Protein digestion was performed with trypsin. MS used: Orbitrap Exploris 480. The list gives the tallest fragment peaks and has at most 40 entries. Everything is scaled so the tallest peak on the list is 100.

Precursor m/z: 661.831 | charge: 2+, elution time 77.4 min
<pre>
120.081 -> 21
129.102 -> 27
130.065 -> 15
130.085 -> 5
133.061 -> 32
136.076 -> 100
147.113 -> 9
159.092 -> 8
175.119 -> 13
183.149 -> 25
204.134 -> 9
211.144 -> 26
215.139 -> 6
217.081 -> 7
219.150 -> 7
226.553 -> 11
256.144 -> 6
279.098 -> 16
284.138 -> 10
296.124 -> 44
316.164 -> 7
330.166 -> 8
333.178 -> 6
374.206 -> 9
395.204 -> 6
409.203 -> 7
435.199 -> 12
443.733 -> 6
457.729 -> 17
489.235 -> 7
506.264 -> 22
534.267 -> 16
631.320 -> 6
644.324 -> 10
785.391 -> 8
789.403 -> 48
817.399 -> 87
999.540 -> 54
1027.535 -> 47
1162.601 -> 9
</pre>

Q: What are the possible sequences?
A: YRDVPWPLYN, probability 99%

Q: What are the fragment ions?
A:
133.06	y(1)
296.12	y(2)
506.26	y(4)
435.20	b(3)
534.27	b(4)
631.32	b(5)
316.16	b(5) 2+
817.40	b(6)
457.73	b(7) 2+
1027.54	b(8)
279.10	y(2)-NH3
489.24	y(4)-NH3
789.40	a(6)
999.54	a(8)
183.15	internal PL-CO
211.14	internal PL
256.14	internal PW-CO
284.14	internal PW
374.21	internal PLY
136.08	Imm-Y
159.09	Imm-W

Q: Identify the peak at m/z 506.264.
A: Ion y(4) is the peak at m/z 506.264: the last 4 residues (PLYN), charge 1+.